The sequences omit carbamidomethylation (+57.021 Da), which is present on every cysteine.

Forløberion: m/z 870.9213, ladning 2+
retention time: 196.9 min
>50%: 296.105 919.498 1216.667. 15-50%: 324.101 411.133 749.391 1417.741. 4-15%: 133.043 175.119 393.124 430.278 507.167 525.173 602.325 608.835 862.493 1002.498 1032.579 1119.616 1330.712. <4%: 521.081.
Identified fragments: 175.119: y1 +R | 430.278: y4 +LAA | 602.325: y6 +GD | 749.391: y7 +F | 919.498: y9 +GL | 1032.579: y10 +L | 1119.616: y11 +S | 1216.667: y12 +P | 608.835: y12++ | 1330.712: y13 +N | 1417.741: y14 +S | 324.101: b2 +CY | 411.133: b3 +S | 525.173: b4 +N | 393.124: b3-H2O | 507.167: b4-H2O | 133.043: a1 | 296.105: a2
Match: CYSNPSLGLFGDLAAR (confident)
Mods: only the fixed ones; Chemical formula: C76H117N21O24S; Precursor mass error: -1.2 ppm; Explained intensity: 96%; Bonds covered: 10 of 15; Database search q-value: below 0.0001; Neutral mass: 1739.828 Da

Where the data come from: The sample comes from Pseudomonas putida KT2440. Proteins were digested with trypsin. The peptides were measured on LTQ Orbitrap XL.